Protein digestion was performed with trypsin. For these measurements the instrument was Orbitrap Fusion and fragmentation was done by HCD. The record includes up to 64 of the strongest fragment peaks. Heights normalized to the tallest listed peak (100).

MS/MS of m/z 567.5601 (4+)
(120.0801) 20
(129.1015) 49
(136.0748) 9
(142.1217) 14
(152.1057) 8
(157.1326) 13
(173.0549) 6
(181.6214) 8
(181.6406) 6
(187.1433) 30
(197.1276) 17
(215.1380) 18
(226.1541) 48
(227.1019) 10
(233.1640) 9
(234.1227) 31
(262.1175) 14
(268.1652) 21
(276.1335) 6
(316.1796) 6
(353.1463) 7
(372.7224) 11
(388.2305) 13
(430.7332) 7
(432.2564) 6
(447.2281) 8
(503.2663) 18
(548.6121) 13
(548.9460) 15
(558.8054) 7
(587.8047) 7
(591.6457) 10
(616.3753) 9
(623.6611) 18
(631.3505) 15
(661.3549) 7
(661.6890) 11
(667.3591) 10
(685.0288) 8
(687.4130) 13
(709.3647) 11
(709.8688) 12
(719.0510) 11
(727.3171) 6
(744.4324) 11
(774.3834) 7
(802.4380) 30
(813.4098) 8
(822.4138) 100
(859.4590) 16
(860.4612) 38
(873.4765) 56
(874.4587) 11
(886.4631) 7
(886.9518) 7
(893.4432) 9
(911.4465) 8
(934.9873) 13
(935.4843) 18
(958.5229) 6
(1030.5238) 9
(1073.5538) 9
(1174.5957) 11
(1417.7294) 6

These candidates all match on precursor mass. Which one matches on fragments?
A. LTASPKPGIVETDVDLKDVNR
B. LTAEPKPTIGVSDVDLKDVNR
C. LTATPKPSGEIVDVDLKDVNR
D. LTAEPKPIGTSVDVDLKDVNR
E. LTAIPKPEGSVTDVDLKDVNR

Which one? E, LTAIPKPEGSVTDVDLKDVNR.

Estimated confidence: near certain
Identified fragments:
- a2+, 187.14
- b2-H2O+, 197.13
- b2+, 215.14
- int(PK), 226.15
- int(PE), 227.10
- b3-H2O+, 268.17
- y5++, 316.18
- y6++, 372.72
- y3+, 388.23
- y15+++, 548.61
- y15+++ isotope, 548.95
- y10++, 587.80
- y17+++, 623.66
- y5+, 631.35
- y18+++, 661.35
- y18+++ isotope, 661.69
- y19+++, 685.03
- y13++, 709.36
- y13++ isotope, 709.87
- y6+, 744.43
- y15-H2O++, 813.41
- y15++, 822.41
- y7+, 859.46
- y16++, 886.46
- y17++, 934.99
- y17++ isotope, 935.48
- y8+, 958.52
- y9+, 1073.55
- y10+, 1174.60
- y13+, 1417.73